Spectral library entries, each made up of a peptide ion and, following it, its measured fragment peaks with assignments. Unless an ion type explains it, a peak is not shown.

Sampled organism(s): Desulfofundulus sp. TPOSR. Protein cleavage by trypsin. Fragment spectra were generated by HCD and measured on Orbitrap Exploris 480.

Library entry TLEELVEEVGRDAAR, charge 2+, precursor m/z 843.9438
peak 175.120 / 53 y1,
peak 187.145 / 24 a2,
peak 215.140 / 17 b2,
peak 259.094 / 10 int EE,
peak 317.194 / 100 y3,
peak 344.182 / 9 b3,
peak 372.178 / 7 int LEE,
peak 372.709 / 11 y7++,
peak 437.236 / 29 y8++,
peak 473.224 / 29 b4,
peak 586.307 / 12 b5,
peak 607.830 / 39 y11++,
peak 667.369 / 10 b6-H2O,
peak 672.348 / 31 y12++,
peak 727.390 / 10 y7-NH3,
peak 736.874 / 14 y13++,
peak 744.416 / 13 y7,
peak 793.407 / 10 y14++,
peak 834.940 / 48 precursor-H2O++,
peak 856.426 / 22 y8-NH3,
peak 873.454 / 17 y8,
peak 943.461 / 12 b8,
peak 985.472 / 36 y9-NH3,
peak 1084.538 / 25 y10-NH3,
peak 1197.622 / 10 y11-NH3,
peak 1370.684 / 85 b12,
peak 1455.730 / 8 y13-NH3,
peak 1512.742 / 29 b14
Estimated probability: 99%

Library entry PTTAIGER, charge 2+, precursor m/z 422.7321
peak 171.114 / 33 a2,
peak 175.120 / 13 y1,
peak 181.097 / 12 b2-H2O,
peak 199.109 / 24 b2,
peak 361.187 / 28 y3,
peak 474.267 / 17 y4,
peak 545.310 / 21 y5,
peak 646.355 / 100 y6,
peak 747.404 / 81 y7
Estimated probability: 99%

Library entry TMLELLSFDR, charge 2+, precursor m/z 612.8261
peak 102.055 / 10 Imm-E,
peak 120.081 / 28 Imm-F,
peak 175.119 / 53 y1,
peak 205.102 / 96 a2,
peak 215.141 / 16 int LE-CO,
peak 233.097 / 66 b2,
peak 243.136 / 32 int LE,
peak 356.217 / 12 int LEL,
peak 475.223 / 13 b4,
peak 524.246 / 57 y4,
peak 637.334 / 68 y5,
peak 750.416 / 76 y6,
peak 879.456 / 76 y7,
peak 992.542 / 100 y8
Estimated probability: 90%